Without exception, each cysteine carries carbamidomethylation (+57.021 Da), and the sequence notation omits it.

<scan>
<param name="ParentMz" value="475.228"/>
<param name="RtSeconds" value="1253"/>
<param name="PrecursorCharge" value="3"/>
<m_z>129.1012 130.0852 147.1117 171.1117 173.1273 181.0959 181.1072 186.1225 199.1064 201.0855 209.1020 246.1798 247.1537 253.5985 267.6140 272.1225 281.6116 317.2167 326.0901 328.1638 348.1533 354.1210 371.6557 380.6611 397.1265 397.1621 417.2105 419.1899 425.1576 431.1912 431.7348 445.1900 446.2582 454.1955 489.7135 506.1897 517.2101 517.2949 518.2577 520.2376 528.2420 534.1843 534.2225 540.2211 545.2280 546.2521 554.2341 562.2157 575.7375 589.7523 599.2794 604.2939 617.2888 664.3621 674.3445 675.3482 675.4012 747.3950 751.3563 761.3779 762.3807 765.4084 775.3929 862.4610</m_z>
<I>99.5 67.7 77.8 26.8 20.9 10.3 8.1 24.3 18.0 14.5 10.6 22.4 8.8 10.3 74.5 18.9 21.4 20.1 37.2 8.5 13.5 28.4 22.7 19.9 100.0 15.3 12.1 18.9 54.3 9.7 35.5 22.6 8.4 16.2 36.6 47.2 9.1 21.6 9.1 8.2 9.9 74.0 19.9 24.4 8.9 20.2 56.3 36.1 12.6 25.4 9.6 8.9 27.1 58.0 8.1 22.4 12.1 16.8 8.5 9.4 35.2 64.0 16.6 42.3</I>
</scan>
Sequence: M[Oxidation]S[Dehydrated]HAHPTFAEAVK
Estimated probability: 85%
Not ruled out: something unlisted (prob. 15%)
Matched intensity: 64%
Bonds covered: 10 of 12
Neutral mass: 1422.662 Da
Residues the ladder does not order: M1-H3
Fragment assignments: y_1-H2O (129.1012) | y_1 (147.1117) | y_1-NH3 (130.0852) | y_7 (765.4084) | y_6 (664.3621) | b_10++ (554.2341) | b_4 (425.1576) | y_8 (862.4610) | b_9++ (489.7135) | b_5 (562.2157) | y_8++ (431.7348) | b_3 (354.1210) | internal PTFAEA (617.2888) | internal AV (171.1117) | b_11++ (589.7523) | b_7-H2O++ (371.6557) | b_8-H2O++ (445.1900) | y_2 (246.1798) | y_5 (517.2949) | b_5++ (281.6116) | internal PTFAE (546.2521) | y_3 (317.2167) | a_5 (534.2225) | b_7++ (380.6611) | internal AEA (272.1225) | internal FAEA (419.1899) | internal PT (199.1064) | y_7-H2O (747.3950) | b_8++ (454.1955) | a_4 (397.1621) | internal AE (201.0855) | internal FAE (348.1533) | internal PTFA (417.2105) | internal HA (209.1020) | internal PT-H2O (181.0959) | b_10-H2O++ (545.2280) | y_4 (446.2582) | internal HA-CO (181.1072)

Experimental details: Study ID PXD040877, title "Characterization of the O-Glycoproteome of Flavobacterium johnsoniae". The origin of the sample is Flavobacterium johnsoniae UW101. Cells fractionated into membrane, soluble and culture fluid; SDS-PAGE, 12 gel bands excised, in-gel trypsin digestion; label-free LC-MS/MS on Orbitrap Fusion Lumos. Recorded for this sample: strain: UW101; material: soluble fraction; extract: SDS-PAGE gel bands, trypsin digest. The proteins had been digested by trypsin. The spectra were recorded on Orbitrap Fusion Lumos.